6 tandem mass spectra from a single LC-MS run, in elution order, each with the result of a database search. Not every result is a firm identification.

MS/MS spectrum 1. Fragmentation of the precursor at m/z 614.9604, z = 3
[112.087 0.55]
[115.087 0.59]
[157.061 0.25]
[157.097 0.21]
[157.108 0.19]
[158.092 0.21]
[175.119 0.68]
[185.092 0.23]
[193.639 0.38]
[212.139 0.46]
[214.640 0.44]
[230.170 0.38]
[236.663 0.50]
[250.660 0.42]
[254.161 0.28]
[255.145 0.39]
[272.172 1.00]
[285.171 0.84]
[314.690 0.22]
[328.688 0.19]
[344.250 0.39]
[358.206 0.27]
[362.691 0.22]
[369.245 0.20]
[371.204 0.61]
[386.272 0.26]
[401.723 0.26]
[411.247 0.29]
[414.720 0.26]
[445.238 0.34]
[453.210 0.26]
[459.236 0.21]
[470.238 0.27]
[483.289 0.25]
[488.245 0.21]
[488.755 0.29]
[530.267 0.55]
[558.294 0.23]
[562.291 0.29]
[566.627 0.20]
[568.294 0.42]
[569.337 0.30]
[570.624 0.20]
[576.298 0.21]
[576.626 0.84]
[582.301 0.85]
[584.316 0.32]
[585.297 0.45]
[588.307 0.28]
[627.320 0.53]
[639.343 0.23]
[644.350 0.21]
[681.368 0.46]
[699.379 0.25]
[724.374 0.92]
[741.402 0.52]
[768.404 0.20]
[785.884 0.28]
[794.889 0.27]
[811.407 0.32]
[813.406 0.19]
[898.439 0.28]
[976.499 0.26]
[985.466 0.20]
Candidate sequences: {"[+229.1629]-RNS[+79.9663]SSSSSPSERPR": "very likely, 90%", "[+229.1629]-RNSS[+79.9663]SSSSPSERPR": "long shot, 10%"}
The doubt is over which residue is modified.
Modifications: a TMT 6/10/11-plex tag on the N-terminus and phosphorylation on S3 | Elemental formula: C66[13C]4H121N25[15N]O30P | Calculated mass: 1841.8584 Da | Intensity explained: 57%
Explained peaks (top candidate): 112.087 imm R-NH3 | 157.097 int. SP-CO | 157.108 y1-H2O | 158.092 y1-NH3 | 175.119 y1 | 185.092 int. SP | 193.639 b1²⁺ | 214.640 y3²⁺ | 230.170 intact tag | 250.660 b2²⁺ | 254.161 y2-H2O | 255.145 y2-NH3 | 272.172 y2 | 285.171 b3-H3PO4²⁺ | 328.688 b4-H3PO4²⁺ | 362.691 y6-NH3²⁺ | 371.204 y6²⁺ | 386.272 b1 | 411.247 y3-NH3 | 414.720 y7²⁺ | 459.236 b7-H3PO4²⁺ | 470.238 int. PSER | 483.289 b2-NH3 | 569.337 b3-H3PO4 | 582.301 p-H3PO4³⁺ | 627.320 y5-NH3 | 644.350 y5 | 724.374 y6-NH3 | 741.402 y6 | 785.884 b13-H3PO4²⁺ | 811.407 y7-NH3 | 898.439 y8-NH3 | 985.466 y9-NH3

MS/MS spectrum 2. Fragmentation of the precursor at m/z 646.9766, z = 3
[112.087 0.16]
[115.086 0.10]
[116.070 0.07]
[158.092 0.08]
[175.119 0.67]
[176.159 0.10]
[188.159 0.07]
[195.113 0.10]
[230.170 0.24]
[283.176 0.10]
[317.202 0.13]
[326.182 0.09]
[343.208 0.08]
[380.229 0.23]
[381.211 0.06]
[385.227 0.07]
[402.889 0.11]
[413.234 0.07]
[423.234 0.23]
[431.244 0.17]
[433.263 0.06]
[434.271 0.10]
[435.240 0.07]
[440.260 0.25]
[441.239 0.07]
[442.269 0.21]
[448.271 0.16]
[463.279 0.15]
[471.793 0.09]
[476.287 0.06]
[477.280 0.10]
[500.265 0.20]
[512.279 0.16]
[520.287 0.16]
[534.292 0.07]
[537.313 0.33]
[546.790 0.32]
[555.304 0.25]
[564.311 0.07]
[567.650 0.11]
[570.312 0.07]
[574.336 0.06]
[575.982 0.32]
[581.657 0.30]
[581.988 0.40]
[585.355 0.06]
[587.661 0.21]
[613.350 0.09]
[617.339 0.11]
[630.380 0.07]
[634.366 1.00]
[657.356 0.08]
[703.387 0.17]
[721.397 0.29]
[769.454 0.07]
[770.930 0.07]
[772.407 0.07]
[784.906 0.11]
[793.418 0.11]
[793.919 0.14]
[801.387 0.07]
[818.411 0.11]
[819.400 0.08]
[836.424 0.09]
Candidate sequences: {"[+229.1629]-SNS[+79.9663]LRRDS[+79.9663]PPPPAR": "near certain, 98%"}
Modifications: a TMT 6/10/11-plex tag on the N-terminus, phosphorylation on S3 and phosphorylation on S8 | Elemental formula: C72[13C]4H130N25[15N]O29P2 | Calculated mass: 1937.9077 Da | Intensity explained: 47%
Explained peaks: 112.087 imm R-NH3 | 158.092 y1-NH3 | 175.119 y1 | 195.113 int. PP | 230.170 intact tag | 317.202 b1 | 326.182 y3-NH3 | 343.208 y3 | 385.227 b5-H3PO4²⁺ | 413.234 b2-H2O | 423.234 y4-NH3 | 431.244 b2 | 440.260 y4 | 463.279 b6-H3PO4²⁺ | 500.265 b3-H3PO4 | 520.287 y5-NH3 | 537.313 y5 | 613.350 b4-H3PO4 | 617.339 y6-NH3 | 634.366 y6 | 703.387 y7-H3PO4 | 769.454 b5-H3PO4 | 818.411 y8-H3PO4

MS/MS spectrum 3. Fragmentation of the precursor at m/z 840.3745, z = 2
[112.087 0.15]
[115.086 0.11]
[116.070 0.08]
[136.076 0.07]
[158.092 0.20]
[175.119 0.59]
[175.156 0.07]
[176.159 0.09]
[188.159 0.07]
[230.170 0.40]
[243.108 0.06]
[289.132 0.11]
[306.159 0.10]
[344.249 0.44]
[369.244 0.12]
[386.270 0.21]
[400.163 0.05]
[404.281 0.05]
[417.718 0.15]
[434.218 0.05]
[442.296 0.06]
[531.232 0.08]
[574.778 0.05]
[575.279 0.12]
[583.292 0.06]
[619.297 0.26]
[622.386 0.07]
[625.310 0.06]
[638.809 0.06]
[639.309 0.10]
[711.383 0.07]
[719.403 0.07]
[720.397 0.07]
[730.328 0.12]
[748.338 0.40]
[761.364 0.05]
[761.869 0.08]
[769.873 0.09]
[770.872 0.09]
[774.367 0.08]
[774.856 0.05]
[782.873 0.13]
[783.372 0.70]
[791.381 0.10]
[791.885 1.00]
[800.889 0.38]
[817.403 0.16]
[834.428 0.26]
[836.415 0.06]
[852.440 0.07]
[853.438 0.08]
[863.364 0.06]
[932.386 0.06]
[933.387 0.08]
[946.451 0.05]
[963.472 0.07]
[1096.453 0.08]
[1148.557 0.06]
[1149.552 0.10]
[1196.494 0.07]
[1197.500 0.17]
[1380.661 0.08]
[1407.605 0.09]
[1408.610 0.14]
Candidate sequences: {"[+229.1629]-RTYS[+79.9663]DEANQMR": "very likely, 95%", "[+229.1629]-RT[+79.9663]YSDEANQMR": "long shot, 5%"}
The doubt is over which residue is modified.
Modifications: a TMT 6/10/11-plex tag on the N-terminus and phosphorylation on S4 | Elemental formula: C62[13C]4H108N20[15N]O26PS | Calculated mass: 1678.7337 Da | Intensity explained: 41%
Explained peaks (top candidate): 112.087 imm R-NH3 | 136.076 imm Y | 158.092 y1-NH3 | 175.119 y1 | 230.170 intact tag | 289.132 y2-NH3 | 306.159 y2 | 386.270 b1 | 417.718 b5-H3PO4²⁺ | 434.218 y3 | 531.232 b6²⁺ | 574.778 b8-H3PO4²⁺ | 619.297 y5 | 622.386 a3 | 638.809 b9-H3PO4²⁺ | 719.403 b4-H3PO4 | 730.328 y6-H2O | 748.338 y6 | 791.381 p-H3PO4²⁺ | 834.428 b5-H3PO4 | 863.364 y7 | 932.386 y8-H3PO4 | 963.472 b6-H3PO4 | 1148.557 b8-H3PO4 | 1196.494 y10-H3PO4

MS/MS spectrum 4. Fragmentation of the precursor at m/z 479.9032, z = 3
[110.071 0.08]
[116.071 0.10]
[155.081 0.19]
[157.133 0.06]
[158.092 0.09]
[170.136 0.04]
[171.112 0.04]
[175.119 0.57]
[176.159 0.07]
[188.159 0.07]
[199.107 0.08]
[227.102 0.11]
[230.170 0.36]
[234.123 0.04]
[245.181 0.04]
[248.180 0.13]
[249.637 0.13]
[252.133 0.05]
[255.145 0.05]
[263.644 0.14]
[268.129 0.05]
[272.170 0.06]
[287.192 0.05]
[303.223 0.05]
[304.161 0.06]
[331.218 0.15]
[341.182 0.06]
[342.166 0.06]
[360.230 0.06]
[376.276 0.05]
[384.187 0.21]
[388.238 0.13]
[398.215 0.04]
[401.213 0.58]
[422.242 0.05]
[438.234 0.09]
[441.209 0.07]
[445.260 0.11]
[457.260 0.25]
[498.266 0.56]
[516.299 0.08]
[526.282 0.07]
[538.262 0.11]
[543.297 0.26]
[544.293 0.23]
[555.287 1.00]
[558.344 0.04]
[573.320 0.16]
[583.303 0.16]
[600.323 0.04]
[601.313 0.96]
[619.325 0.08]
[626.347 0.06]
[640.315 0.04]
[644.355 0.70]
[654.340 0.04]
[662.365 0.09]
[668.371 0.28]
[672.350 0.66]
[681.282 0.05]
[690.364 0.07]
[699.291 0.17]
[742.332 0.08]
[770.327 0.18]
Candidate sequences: {"[+229.1629]-TGS[+79.9663]SGALGPPER": "very likely, 90%", "[+229.1629]-TGSS[+79.9663]GALGPPER": "long shot, 5%"}
The doubt is over which residue is modified.
Modifications: a TMT 6/10/11-plex tag on the N-terminus and phosphorylation on S3 | Elemental formula: C54[13C]4H98N16[15N]O23P | Calculated mass: 1436.6864 Da | Intensity explained: 68%
Explained peaks (top candidate): 155.081 int. GP | 158.092 y1-NH3 | 171.112 int. LG | 175.119 y1 | 199.107 int. PE-CO | 227.102 int. PE | 230.170 intact tag | 249.637 y4²⁺ | 252.133 int. GPP | 303.223 a1 | 304.161 y2 | 331.218 b1 | 384.187 y3-NH3 | 388.238 b2 | 401.213 y3 | 457.260 b3-H3PO4 | 498.266 y4 | 538.262 y5-NH3 | 544.293 b4-H3PO4 | 555.287 y5 | 601.313 b5-H3PO4 | 668.371 y6 | 672.350 b6-H3PO4 | 681.282 b5-H2O | 699.291 b5 | 742.332 a6 | 770.327 b6

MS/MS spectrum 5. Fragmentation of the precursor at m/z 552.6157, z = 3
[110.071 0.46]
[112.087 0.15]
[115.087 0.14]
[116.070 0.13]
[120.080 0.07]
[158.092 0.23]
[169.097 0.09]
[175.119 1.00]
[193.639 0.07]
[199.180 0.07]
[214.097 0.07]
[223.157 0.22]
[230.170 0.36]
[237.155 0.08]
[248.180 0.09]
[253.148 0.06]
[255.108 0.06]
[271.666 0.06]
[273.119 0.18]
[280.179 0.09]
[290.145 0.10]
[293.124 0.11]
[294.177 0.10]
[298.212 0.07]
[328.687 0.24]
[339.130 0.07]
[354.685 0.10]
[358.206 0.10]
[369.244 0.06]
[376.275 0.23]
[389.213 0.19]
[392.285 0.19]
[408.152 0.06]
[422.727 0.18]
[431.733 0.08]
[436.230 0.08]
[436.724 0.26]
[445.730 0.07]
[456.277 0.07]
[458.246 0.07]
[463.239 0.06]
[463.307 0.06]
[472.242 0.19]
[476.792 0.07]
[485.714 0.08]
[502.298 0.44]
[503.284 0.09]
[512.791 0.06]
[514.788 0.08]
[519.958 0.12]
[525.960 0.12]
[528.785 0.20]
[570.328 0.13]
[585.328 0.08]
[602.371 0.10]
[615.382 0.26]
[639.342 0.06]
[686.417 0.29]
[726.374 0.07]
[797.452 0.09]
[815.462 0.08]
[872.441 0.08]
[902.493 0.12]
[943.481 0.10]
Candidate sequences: {"[+229.1629]-RSNS[+79.9663]SEALLVDR": "near certain, 98%"}
Modifications: a TMT 6/10/11-plex tag on the N-terminus and phosphorylation on S4 | Elemental formula: C62[13C]4H116N20[15N]O26P | Calculated mass: 1654.8243 Da | Intensity explained: 57%
Explained peaks: 112.087 imm R-NH3 | 158.092 y1-NH3 | 175.119 y1 | 193.639 b1²⁺ | 230.170 intact tag | 237.155 b2²⁺ | 273.119 y2-NH3 | 290.145 y2 | 294.177 b3²⁺ | 298.212 int. ALL | 328.687 b4-H3PO4²⁺ | 389.213 y3 | 436.724 b6-H3PO4²⁺ | 456.277 b2-NH3 | 472.242 b7-H3PO4²⁺ | 485.714 b6²⁺ | 502.298 y4 | 519.958 p-H3PO4³⁺ | 528.785 b8-H3PO4²⁺ | 585.328 b9-H3PO4²⁺ | 615.382 y5 | 686.417 y6 | 797.452 y7-H2O | 815.462 y7 | 872.441 b6-H3PO4 | 902.493 y8 | 943.481 b7-H3PO4

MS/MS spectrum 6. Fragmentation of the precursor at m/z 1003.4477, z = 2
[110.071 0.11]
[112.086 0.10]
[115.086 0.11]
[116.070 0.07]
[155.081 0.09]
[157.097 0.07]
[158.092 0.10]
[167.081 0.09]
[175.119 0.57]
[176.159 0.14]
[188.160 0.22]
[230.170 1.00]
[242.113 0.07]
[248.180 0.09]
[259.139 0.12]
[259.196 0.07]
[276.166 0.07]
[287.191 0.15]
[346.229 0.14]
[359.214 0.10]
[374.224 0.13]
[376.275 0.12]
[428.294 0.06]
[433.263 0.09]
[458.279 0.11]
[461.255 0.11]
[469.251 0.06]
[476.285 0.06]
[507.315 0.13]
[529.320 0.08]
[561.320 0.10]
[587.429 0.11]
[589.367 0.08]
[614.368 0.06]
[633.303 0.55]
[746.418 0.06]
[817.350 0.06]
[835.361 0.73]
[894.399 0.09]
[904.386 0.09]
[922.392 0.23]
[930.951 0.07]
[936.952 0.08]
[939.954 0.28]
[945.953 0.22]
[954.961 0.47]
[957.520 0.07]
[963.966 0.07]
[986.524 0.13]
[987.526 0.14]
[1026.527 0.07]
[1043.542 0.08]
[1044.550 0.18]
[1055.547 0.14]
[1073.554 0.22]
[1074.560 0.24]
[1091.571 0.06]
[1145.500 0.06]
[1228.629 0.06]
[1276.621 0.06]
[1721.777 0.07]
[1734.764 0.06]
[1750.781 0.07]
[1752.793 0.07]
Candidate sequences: {"[+229.1629]-GSSGDSDSPGS[+79.9663]SSLSLTR": "toss-up, 45%", "[+229.1629]-GSSGDSDSPGSSS[+79.9663]LSLTR": "long shot, 30%", "[+229.1629]-GSSGDSDSPGSS[+79.9663]SLSLTR": "long shot, 20%"}
The doubt is over which residue is modified.
Explained peaks (top candidate): 112.086 imm R-NH3 | 155.081 int. PG | 158.092 y1-NH3 | 175.119 y1 | 230.170 intact tag | 242.113 int. SPG | 259.139 y2-NH3 | 259.196 a1 | 276.166 y2 | 287.191 b1 | 346.229 a2 | 374.224 b2 | 433.263 a3 | 461.255 b3 | 476.285 y4 | 589.367 y5 | 633.303 b5 | 817.350 b7-H2O | 835.361 b7 | 894.399 a8 | 904.386 b8-H2O | 922.392 b8 | 986.524 y10-H3PO4 | 987.526 y10-H3PO4+i | 1073.554 y11-H3PO4 | 1074.560 y11-H3PO4+i

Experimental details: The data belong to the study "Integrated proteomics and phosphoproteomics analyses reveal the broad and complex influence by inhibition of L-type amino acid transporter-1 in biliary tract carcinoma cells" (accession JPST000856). Sample species: Homo sapiens. Four biliary tract cancer cell lines were treated with the LAT1-specific inhibitor JPH203 to examine changes in protein expression and phosphorylation signalling. Treated and control samples of each cell line were labelled with tandem mass tags and analysed as whole proteome and as IMAC-enriched phosphoproteome, each labelled set split into several fractions. Experimental condition: strain: KKU-213; material: biliary tract cancer cells; extract: IMAC phosphopeptide enrichment. Proteolysis was carried out with trypsin. Spectrometer: Q Exactive.